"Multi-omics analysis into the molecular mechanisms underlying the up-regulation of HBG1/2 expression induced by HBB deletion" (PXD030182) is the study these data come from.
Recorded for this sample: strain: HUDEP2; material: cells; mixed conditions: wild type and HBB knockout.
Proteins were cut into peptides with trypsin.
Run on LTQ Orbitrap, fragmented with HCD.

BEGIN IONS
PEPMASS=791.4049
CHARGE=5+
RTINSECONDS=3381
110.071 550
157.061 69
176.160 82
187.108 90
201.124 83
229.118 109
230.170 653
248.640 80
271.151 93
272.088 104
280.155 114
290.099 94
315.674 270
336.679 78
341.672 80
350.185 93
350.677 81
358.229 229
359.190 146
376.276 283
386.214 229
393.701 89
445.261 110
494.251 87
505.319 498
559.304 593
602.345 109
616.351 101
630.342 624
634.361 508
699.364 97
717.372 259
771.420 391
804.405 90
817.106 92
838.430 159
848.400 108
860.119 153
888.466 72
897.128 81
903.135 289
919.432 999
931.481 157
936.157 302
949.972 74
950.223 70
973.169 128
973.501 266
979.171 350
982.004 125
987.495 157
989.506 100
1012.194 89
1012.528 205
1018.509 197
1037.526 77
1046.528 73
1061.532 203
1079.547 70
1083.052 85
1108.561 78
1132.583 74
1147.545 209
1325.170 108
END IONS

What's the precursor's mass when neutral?
Result 3951.988 Da; calc: (m/z − 1.00728) × 5.

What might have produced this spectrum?
1. [TMT6plex]-QSNASSDVEVEEK[TMT6plex]ETSVSK[TMT6plex]EDTDHEEK[TMT6plex] (0.99)

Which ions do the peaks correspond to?
y1+ (376.276) | y2+ (505.319) | y3+ (634.361) | y4+ (771.420) | y4++ (386.214) | y6+ (987.495) | y6++ (494.251) | y10++ (838.430) | y13++ (982.004) | y15+++ (817.106) | y16+++ (860.119) | y17+++ (903.135) | y18+++ (936.157) | y19+++ (979.171) | y20+++ (1012.194) | y22+++ (1079.547) | y23+++ (1108.561) | b1+ (358.229) | b2+ (445.261) | b3+ (559.304) | b4+ (630.342) | b5+ (717.372) | b6+ (804.405) | b7+ (919.432) | b8+ (1018.509) | b9+ (1147.545) | b13++ (931.481) | b15++ (1046.528) | b21+++ (989.506) | b23+++ (1061.532) | y3-H2O+ (616.351) | y13-NH3++ (973.501) | b5-H2O+ (699.364) | b15-H2O++ (1037.526) | a4+ (602.345) | int. SV (187.108) | int. VE-CO (201.124) | int. VE (229.118) | int. SSD-H2O (272.088) | int. SSD (290.099) | imm H (110.071) | cleaved tag (230.170) | y20+++ iso1 (1012.528)

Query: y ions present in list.
y1, y2, y3, y4, y6, y10, y13, y15, y16, y17, y18, y19, y20, y22 and y23.

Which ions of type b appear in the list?
b1, b2, b3, b4, b5, b6, b7, b8, b9, b13, b15, b21 and b23.

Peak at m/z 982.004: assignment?
The peak at m/z 982.004 comes from y13++, that is, the last 13 residues (TSVSKEDTDHEEK), charge 2+.